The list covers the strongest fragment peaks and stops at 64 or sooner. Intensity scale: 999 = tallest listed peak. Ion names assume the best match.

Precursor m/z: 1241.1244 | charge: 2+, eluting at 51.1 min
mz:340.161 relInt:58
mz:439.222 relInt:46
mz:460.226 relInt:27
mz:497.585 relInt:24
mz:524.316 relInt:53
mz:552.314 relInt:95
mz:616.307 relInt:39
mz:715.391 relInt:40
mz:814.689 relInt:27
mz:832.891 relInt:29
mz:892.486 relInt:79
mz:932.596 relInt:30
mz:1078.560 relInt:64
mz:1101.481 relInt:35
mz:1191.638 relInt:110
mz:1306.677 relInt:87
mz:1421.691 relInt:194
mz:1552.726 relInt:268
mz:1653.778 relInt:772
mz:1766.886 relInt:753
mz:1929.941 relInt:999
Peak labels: 340.161 = int(PNQ), 439.222 = b4, 524.316 = a5, 552.314 = b5, 616.307 = int(PNQLY), 715.391 = b6, 892.486 = y8, 1078.560 = y10, 1191.638 = y11, 1306.677 = y12, 1421.691 = y13, 1552.726 = y14, 1653.778 = y15, 1766.886 = y16, 1929.941 = y17
Possible sequences:
1. VPNQLYLTMDDLADEFGIGTLR | probable, 90%
Mods: none
Mass error: +3.4 ppm
Bonds covered: 10 of 21
Measured neutral mass: 2480.234 Da
Order not shown by the fragments: V1-Q4, A13-D14, E15-R22

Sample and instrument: The sample is from Arabidopsis thaliana. Conditions of this sample: strain: Col-0; time: 2.5 weeks growth; medium: soil, 16 hour photoperiod. Enzymatic digestion was performed using trypsin. MS/MS acquired on Q Exactive.